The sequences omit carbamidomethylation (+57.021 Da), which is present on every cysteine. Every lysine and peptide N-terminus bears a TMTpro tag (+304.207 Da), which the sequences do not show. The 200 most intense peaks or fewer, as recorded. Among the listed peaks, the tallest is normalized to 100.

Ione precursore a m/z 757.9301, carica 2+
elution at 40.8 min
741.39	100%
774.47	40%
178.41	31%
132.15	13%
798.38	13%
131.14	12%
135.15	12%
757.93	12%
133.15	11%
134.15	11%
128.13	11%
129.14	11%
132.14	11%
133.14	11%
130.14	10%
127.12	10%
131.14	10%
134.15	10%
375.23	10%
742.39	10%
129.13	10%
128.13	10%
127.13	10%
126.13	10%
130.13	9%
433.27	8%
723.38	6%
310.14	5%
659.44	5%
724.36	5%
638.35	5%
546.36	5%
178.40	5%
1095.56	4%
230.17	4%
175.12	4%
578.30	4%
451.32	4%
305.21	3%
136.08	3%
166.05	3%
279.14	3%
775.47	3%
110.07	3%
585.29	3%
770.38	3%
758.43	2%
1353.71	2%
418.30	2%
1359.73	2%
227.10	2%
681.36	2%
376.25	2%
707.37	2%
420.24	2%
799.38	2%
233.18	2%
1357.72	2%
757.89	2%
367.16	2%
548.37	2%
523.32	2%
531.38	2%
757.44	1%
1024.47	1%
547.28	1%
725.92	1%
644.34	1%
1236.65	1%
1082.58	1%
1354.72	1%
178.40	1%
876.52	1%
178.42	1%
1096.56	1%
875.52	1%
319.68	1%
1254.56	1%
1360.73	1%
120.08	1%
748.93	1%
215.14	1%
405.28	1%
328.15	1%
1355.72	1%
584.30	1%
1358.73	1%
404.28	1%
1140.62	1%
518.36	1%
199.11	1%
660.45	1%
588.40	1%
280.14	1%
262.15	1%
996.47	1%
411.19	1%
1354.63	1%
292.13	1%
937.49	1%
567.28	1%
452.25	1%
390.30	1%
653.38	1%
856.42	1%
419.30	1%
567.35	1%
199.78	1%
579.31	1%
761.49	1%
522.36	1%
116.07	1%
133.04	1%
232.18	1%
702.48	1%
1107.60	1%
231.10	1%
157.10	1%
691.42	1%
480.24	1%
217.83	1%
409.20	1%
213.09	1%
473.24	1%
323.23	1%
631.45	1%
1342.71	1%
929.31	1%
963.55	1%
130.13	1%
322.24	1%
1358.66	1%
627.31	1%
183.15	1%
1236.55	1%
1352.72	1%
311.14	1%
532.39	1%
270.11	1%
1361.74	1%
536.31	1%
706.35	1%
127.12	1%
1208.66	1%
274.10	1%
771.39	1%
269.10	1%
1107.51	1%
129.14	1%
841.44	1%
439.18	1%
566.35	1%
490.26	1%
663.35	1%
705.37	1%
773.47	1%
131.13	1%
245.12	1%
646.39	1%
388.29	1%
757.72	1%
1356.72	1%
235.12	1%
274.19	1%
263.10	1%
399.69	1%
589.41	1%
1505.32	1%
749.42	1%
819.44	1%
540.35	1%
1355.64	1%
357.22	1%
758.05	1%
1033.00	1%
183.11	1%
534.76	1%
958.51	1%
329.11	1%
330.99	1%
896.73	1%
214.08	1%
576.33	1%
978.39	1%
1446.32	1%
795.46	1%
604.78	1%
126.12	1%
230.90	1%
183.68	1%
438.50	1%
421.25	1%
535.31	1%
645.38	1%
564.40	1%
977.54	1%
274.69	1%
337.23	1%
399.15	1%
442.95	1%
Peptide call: QLLDPPGDLSR
P(correct): 0.99
Elemental formula: C60[13C]7H112N16[15N]2O21; Share of listed intensity explained: 70%; Bonds covered: 10 of 10; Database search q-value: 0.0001; Protein match: Up-regulator of cell proliferation (URGCP, Q8TCY9); Protein positions: 837-847; Measured neutral mass: 1513.846 Da; Order not shown by the fragments: none
Explained peaks: y1 (175.12), y2 (262.15), y3 (375.23), y4 (490.26), y5 (547.28), y6 (644.34), y7 (741.39), y8 (856.42), y10 (1082.58), b1 (433.27), b2 (546.36), b3 (659.44), b4 (774.47), b8 (1140.62), y2-NH3 (245.12), y3-H2O (357.22), y4-NH3 (473.24), y6-NH3 (627.31), y7-H2O (723.38), y7-NH3 (724.36), a1 (405.28), a2 (518.36), a3 (631.45), precursor-H2O++ (748.93), precursor-NH3++ (749.42), precursor++ (757.93), int DP (213.09), int PGD (270.11), int DPP (310.14), int DPPG (367.16), int PPGDL (480.24), int PPGDLS (567.28), cleaved tag (305.21), reporter (126.12), reporter (126.13), reporter (127.12), reporter (127.12), reporter (127.13), reporter (128.13), reporter (128.13), reporter (129.13), reporter (129.14), reporter (129.14), reporter (130.13), reporter (130.13), reporter (130.14), reporter (131.13), reporter (131.14), reporter (131.14), reporter (132.14), reporter (132.15), reporter (133.14), reporter (133.15), reporter (134.15), reporter (134.15), reporter (135.15), int DPP M+1 (311.14), b3 M+1 (660.45), y7 M+1 (742.39), precursor++ M+1 (758.43), b4 M+1 (775.47)

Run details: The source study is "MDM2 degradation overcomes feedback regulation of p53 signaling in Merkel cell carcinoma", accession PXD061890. Sample organism: Homo sapiens. Digestion enzyme: trypsin. Tandem mass spectra were obtained on Orbitrap Fusion Lumos by means of HCD fragmentation.